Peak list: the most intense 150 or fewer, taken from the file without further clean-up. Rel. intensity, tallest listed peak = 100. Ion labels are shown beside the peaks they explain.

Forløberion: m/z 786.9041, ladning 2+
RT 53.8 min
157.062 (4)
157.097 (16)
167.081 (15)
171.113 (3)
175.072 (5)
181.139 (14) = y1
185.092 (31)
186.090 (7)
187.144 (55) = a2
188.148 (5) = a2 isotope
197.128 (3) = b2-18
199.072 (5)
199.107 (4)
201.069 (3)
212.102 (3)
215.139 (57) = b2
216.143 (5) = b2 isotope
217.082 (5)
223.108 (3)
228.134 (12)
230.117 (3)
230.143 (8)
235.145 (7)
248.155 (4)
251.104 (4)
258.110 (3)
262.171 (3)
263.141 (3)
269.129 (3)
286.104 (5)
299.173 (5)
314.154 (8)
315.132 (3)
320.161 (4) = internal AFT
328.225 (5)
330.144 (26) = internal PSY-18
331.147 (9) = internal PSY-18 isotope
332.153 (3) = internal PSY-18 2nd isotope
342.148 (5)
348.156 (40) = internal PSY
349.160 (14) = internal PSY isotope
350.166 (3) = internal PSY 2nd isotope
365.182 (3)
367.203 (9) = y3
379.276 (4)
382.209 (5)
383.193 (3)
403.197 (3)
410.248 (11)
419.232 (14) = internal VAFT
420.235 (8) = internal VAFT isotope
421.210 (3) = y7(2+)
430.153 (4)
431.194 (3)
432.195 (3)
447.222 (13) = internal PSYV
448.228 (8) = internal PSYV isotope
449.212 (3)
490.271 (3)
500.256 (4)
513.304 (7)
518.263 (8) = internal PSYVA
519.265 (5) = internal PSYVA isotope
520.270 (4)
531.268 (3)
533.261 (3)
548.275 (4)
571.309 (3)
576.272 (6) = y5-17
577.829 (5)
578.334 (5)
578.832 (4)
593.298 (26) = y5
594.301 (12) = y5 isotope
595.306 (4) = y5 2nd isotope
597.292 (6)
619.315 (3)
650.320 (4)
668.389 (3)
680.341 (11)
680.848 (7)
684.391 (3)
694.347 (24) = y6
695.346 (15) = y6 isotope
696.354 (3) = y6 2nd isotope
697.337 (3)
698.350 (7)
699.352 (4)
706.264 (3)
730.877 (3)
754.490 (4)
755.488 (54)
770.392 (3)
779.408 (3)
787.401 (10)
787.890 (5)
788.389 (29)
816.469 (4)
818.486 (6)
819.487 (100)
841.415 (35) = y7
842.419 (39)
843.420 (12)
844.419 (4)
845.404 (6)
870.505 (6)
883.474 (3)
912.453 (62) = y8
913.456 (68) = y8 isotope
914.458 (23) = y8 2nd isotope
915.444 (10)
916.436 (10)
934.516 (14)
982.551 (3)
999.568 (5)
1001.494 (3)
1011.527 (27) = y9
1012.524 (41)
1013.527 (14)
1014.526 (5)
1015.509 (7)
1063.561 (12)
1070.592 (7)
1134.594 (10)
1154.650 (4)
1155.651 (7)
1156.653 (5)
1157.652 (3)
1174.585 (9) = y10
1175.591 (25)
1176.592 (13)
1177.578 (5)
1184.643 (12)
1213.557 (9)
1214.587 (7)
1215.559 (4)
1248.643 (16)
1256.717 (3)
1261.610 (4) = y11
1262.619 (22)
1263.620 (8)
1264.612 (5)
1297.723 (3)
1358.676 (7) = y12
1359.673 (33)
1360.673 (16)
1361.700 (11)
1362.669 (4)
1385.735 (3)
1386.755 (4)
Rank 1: ITPSYVAFTPEGER[+6.0201], very high
Formula: C65[13C]6H107N17O23
Calculated monoisotopic mass: 1571.7927 Da
Share of listed intensity explained: 39%
Backbone bonds with an ion: 10 of 13
Source protein: Endoplasmic reticulum chaperone BiP (HSPA5, P11021)
Species: Homo sapiens
Neutral mass: 1571.794 Da

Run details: The sample originates from Homo sapiens. The sample: strain: HAP1; material: cells; dose: 5 µM; time: 4 hours; extract: diGly (ubiquitin remnant) peptide enrichment. The digesting enzyme was trypsin. Tandem mass spectra were obtained on Q Exactive Plus by means of HCD fragmentation.